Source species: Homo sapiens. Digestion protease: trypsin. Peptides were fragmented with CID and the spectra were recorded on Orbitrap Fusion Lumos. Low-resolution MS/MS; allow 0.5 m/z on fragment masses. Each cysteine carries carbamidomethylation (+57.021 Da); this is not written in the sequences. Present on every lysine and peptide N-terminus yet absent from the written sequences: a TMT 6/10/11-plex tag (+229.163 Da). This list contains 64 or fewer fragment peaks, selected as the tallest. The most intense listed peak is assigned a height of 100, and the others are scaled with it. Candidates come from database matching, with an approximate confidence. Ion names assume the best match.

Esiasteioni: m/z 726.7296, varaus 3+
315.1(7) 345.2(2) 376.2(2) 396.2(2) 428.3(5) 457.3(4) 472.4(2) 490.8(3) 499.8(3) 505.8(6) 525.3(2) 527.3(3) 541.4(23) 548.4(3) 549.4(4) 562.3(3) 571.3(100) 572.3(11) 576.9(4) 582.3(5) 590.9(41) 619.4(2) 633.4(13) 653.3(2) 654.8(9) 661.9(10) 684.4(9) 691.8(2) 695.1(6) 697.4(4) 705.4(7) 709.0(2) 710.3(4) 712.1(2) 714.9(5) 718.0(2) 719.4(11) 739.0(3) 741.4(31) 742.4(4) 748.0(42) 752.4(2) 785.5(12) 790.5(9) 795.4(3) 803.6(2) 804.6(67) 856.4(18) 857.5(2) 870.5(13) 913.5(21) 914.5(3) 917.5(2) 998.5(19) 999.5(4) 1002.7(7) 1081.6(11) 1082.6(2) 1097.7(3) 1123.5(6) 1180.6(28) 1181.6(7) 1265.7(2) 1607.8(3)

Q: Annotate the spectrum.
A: 345.2 is y3, 472.4 is b2, 490.8 is y9-H2O++, 499.8 is y9++, 541.4 is b9++, 549.4 is y10++, 571.3 is y5, 572.3 is y5 13C, 590.9 is b10++, 633.4 is y12++, 654.8 is b11++, 661.9 is y13++, 684.4 is y6, 697.4 is y14++, 719.4 is b12++, 739.0 is b13-H2O++, 741.4 is y7, 742.4 is y7 13C, 748.0 is b13++, 752.4 is y15-H2O++, 785.5 is b5, 795.4 is b14-H2O++, 804.6 is b14++, 856.4 is b6, 857.5 is b6 13C, 870.5 is y8, 913.5 is b7, 914.5 is b7 13C, 998.5 is y9, 999.5 is y9 13C, 1002.7 is b18++, 1081.6 is b9, 1082.6 is b9 13C, 1097.7 is y10, 1180.6 is b10, 1181.6 is b10 13C, 1265.7 is y12, 1607.8 is b14

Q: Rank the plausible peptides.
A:
* LEQGQAGPAVQEGLPEGLR: 99%

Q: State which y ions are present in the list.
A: y3, y5, y6, y7, y8, y9, y10, y12, y13 and y14.

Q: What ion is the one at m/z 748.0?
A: m/z 748.0 is b13++: the first 13 residues (LEQGQAGPAVQEG), charge 2+.